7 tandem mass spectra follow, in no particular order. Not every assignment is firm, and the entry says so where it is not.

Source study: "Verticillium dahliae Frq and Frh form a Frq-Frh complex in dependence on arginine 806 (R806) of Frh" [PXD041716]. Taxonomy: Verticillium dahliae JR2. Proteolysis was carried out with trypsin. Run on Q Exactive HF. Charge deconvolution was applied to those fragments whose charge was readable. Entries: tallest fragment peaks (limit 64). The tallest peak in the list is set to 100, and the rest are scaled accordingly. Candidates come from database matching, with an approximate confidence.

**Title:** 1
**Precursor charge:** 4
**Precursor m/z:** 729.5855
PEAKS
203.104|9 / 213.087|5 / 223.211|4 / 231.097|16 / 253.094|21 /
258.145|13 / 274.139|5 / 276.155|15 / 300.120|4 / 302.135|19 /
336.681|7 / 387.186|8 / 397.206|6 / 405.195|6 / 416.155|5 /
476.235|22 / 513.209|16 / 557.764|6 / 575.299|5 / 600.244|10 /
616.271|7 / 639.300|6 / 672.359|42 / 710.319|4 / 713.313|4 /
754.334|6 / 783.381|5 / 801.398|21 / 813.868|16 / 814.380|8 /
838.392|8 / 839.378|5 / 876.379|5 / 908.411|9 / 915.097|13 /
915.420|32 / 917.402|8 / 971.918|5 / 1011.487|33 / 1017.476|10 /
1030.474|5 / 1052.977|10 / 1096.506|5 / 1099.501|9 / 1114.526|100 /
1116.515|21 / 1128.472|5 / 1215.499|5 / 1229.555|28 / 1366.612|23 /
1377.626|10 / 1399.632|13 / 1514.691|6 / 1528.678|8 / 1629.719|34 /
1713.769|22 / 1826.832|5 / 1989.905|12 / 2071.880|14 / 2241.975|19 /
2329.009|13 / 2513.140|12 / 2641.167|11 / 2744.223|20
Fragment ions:
y2 276.155
y3 405.195
y3 2+ 203.104
y4 476.235
y5 575.299
y6 672.359
y6 2+ 336.681
y7 801.398
y9 1017.476
y10 1114.526
y10 2+ 557.764
y11 1229.555
y12 1366.612
y14 2+ 813.868
y15 1713.769
y16 1826.832
y17 1989.905
y18 2+ 1052.977
y19 2241.975
y20 2329.009
y22 2513.140
y22 3+ 838.392
y24 3+ 915.097
b3 274.139
y2-H2O 258.145
y3-H2O 387.186
y7-H2O 783.381
y10-H2O 1096.506
b9-H2O 908.411
int(DP) 213.087
int(TE) 231.097
int(HD) 253.094
int(ATE) 302.135
int(EPVA) 397.206
int(HDY) 416.155
int(PYHD) 513.209
int(PTDEPV) 639.300
Plausible peptides:
- TATEALSHDYLSPYHDPTDEPVAEEK	0.99
Modified residues: none
Bonds covered: 20 of 25
Precursor neutral mass: 2914.313 Da

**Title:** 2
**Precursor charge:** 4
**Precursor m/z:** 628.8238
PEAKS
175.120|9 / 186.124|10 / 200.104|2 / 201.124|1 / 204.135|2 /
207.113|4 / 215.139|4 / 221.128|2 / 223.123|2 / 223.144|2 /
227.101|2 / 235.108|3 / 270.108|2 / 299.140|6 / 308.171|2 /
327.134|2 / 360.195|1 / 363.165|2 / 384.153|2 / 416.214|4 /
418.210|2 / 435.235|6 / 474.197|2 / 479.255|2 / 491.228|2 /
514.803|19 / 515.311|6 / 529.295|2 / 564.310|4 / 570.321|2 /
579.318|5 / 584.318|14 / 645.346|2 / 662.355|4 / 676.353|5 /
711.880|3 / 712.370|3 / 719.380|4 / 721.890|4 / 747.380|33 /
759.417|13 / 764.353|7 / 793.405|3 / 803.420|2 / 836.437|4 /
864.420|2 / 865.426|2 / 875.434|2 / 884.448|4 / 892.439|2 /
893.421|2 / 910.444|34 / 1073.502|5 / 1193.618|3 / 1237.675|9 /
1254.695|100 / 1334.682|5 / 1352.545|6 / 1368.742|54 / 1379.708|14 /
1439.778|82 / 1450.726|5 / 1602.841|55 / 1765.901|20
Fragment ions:
y1 175.120
y3 435.235
y5 662.355
y6 759.417
y8 2+ 514.803
y10 1254.695
y11 1368.742
y12 1439.778
y13 1602.841
y14 1765.901
b1 186.124
b6 584.318
b7 747.380
b8 910.444
b9 1073.502
y3-NH3 418.210
y9-H2O 2+ 570.321
y10-NH3 1237.675
y11-NH3 2+ 676.353
y12-NH3 2+ 711.880
y13-NH3 2+ 793.405
b8-H2O 892.439
b8-NH3 893.421
a7 719.380
int(AQ) 200.104
int(YA-CO) 207.113
int(PE) 227.101
int(YA) 235.108
int(YY-CO) 299.140
int(YY) 327.134
int(AAGY) 363.165
int(GYY) 384.153
Plausible peptides:
- [+57.0215]-KAQAAGYYYANPELRPNLPYR	0.85
Modified residues: carbamidomethylation on the N-terminus
Bonds covered: 12 of 20
Precursor neutral mass: 2511.266 Da

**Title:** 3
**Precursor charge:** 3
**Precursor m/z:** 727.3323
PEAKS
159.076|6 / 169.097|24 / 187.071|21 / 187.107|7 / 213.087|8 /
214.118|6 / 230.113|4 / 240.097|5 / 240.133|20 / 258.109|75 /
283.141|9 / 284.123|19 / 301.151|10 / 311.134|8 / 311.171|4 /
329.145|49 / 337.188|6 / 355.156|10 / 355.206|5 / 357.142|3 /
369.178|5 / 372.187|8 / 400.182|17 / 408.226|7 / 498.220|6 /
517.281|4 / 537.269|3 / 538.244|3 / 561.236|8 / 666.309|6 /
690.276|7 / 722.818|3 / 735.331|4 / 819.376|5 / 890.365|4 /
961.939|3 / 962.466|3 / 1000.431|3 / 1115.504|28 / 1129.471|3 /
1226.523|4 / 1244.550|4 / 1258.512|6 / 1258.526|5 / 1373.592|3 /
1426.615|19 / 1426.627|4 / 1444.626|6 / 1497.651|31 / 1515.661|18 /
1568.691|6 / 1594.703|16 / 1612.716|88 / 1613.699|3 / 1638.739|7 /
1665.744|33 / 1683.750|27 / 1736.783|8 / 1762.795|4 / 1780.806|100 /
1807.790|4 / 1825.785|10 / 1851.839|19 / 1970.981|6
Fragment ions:
y2 187.107
y7 690.276
y9 890.365
y11 1115.504
y12 1244.550
y13 1373.592
y14 1444.626
y14 2+ 722.818
y15 1515.661
y16 1612.716
y17 1683.750
y18 1780.806
y19 1851.839
b2 187.071
b3 258.109
b4 329.145
b5 400.182
b19 1825.785
y2-H2O 169.097
y3-H2O 240.133
y4-H2O 337.188
y10-H2O 1000.431
y14-H2O 1426.615
y15-H2O 1497.651
y16-H2O 1594.703
y17-H2O 1665.744
y18-H2O 1762.795
b3-H2O 240.097
b4-H2O 311.134
b19-H2O 1807.790
a2 159.076
a3 230.113
a4 301.151
a5 372.187
int(AAA) 214.118
int(AAAP) 311.171
int(PAAE) 369.178
int(PAPAA) 408.226
int(PAAEE) 498.220
int(PAPAAE) 537.269
Plausible peptides:
- ADAAAPAPAAEEPKAEEPAPAAP plus a calcium ion in place of two protons (+37.947 Da), site not determined	0.90
Precursor neutral mass: 2178.975 Da

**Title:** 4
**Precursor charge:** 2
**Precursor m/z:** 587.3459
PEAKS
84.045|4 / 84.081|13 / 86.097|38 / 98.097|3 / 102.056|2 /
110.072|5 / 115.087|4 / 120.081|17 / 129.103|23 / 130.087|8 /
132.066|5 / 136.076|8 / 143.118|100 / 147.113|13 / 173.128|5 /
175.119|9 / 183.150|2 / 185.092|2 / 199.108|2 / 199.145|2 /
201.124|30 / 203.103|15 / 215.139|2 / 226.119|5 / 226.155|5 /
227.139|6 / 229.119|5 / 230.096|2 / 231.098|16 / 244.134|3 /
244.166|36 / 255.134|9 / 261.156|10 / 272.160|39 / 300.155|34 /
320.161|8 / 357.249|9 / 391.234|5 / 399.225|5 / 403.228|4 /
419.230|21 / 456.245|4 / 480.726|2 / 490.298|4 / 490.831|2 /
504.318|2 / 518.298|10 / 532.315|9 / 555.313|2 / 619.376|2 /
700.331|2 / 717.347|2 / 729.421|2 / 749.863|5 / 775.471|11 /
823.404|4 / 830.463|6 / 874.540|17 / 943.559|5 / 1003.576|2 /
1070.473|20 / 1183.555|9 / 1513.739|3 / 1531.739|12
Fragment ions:
y1 147.113
y2 244.166
y3 357.249
y5 619.376
y7 775.471
y8 874.540
y9 1003.576
b2 300.155
b3 399.225
b4 456.245
b5 555.313
y1-H2O 129.103
y1-NH3 130.087
y2-H2O 226.155
y2-NH3 227.139
a1 143.118
a2 272.160
int(EV-CO) 201.124
int(EV) 229.119
int(GVY) 320.161
int(VGVY) 419.230
immonium E-H2O 84.045
immonium K-NH3 84.081
immonium L/I 86.097
immonium E 102.056
immonium Y 136.076
Plausible peptides:
- [+57.0215]-LEVGVYVIPK	0.90
Modified residues: carbamidomethylation on the N-terminus
Bonds covered: 8 of 9
Precursor neutral mass: 1172.677 Da

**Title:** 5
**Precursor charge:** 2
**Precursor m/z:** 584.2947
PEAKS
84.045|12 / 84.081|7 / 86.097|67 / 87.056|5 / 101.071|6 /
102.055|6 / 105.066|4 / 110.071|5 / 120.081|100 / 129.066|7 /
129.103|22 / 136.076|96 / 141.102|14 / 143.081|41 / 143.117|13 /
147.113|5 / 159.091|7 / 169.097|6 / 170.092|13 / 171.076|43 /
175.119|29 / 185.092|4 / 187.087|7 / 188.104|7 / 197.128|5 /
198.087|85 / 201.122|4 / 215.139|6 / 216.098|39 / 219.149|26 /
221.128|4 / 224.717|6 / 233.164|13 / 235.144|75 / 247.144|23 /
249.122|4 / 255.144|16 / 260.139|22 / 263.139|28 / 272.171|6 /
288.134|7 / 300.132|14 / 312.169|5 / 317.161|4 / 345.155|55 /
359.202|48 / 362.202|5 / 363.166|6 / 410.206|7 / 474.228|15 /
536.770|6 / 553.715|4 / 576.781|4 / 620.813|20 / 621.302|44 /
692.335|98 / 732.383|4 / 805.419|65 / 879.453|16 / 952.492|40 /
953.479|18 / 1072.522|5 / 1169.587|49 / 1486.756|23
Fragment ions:
y1 175.119
y2 272.171
y3 359.202
y4 474.228
y5 621.302
y6 692.335
y7 805.419
y8 952.492
b2 216.098
b3 363.166
y2-NH3 255.144
b2-H2O 198.087
b3-H2O 345.155
a1 87.056
a2 188.104
int(SP) 185.092
int(TF-CO) 221.128
int(TF) 249.122
immonium L/I 86.097
immonium F 120.081
Plausible peptides:
- [+57.0215]-GTFIAFDSPR	0.70
Precursor neutral mass: 1166.575 Da

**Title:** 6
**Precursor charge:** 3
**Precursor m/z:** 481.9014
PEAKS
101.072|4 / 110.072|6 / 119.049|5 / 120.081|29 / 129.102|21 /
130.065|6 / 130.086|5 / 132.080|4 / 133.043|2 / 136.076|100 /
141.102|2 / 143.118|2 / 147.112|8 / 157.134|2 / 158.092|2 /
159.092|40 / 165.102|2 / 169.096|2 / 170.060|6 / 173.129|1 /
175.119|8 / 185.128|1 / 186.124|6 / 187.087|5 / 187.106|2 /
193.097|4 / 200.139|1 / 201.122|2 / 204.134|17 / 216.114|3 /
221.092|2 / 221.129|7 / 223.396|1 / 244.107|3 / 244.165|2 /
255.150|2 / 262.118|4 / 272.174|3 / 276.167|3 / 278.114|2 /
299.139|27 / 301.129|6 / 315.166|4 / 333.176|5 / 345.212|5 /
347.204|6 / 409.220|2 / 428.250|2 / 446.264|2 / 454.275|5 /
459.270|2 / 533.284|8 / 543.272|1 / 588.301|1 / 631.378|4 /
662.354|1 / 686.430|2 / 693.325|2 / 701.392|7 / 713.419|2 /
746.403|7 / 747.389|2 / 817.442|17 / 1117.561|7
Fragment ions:
y1 147.112
y2 204.134
y3 333.176
y4 446.264
y5 631.378
y6 746.403
y7 817.442
y7 2+ 409.220
y10 1117.561
y1-H2O 129.102
y1-NH3 130.086
y2-H2O 186.124
y2-NH3 187.106
y3-H2O 315.166
y4-H2O 428.250
a2 299.139
int(YG-CO) 193.097
int(GW-CO) 216.114
int(YG) 221.092
int(GW) 244.107
int(YGG) 278.114
int(GGW) 301.129
immonium Y 136.076
immonium W 159.092
Plausible peptides:
- YYGGWADK[+57.0215]IEGK	0.75
Precursor neutral mass: 1442.682 Da

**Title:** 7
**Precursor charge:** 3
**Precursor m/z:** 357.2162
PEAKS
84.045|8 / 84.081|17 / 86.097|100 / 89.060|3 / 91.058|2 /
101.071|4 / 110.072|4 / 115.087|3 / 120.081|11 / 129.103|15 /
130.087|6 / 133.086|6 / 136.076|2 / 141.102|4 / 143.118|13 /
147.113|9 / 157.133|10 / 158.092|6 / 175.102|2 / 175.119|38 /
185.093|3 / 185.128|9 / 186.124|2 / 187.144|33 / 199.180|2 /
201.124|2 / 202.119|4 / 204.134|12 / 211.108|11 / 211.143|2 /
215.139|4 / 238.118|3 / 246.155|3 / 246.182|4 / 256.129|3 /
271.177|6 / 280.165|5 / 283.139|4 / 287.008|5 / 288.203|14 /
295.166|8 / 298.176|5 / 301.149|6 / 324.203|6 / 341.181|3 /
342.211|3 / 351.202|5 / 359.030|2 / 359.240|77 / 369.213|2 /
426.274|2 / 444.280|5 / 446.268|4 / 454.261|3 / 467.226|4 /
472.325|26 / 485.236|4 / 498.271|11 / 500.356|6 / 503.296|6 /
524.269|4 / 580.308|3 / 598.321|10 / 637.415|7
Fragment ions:
y1 175.119
y2 288.203
y3 359.240
y4 472.325
b2 301.149
b4 485.236
b5 598.321
y1-NH3 158.092
y2-NH3 271.177
y3-NH3 342.211
b2-H2O 283.139
b4-H2O 467.226
b5-H2O 580.308
int(IA-CO) 157.133
int(PS) 185.093
int(IA) 185.128
int(SL) 201.124
int(PSL-H2O) 280.165
int(PSL) 298.176
int(KPSL) 426.274
immonium K-NH3 84.081
immonium L/I 86.097
Plausible peptides:
- [+57.0215]-DKPSLIALR	0.55
- DK[+57.0215]PSLIALR	0.15
- D[+57.0215]KPSLIALR	0.05
The doubt is over which residue is modified.
Precursor neutral mass: 1068.627 Da